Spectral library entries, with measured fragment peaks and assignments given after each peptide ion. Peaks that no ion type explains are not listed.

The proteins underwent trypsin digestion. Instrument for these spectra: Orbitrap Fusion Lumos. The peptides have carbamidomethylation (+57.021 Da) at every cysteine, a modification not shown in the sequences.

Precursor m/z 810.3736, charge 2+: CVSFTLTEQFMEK
120.081	8	immonium F
129.102	8	y(1)-H2O
130.086	5	y(1)-NH3
133.043	10	a(1)
147.113	11	y(1)
232.111	100	a(2)
258.144	5	y(2)-H2O
260.106	24	b(2)
318.146	7	int. SFT-H2O
329.127	15	b(3)-H2O
336.155	5	int. SFT
347.137	15	b(3)
359.156	5	int. TEQ
387.165	4	int. EQF-H2O
405.178	8	int. EQF
407.195	9	y(3)
506.225	5	int. TEQF
554.266	20	y(4)
665.298	8	y(5)-NH3
682.321	10	y(5)
912.413	20	y(7)
1025.492	14	y(8)
1126.546	17	y(9)
1360.641	24	y(11)
Est. probability: 99%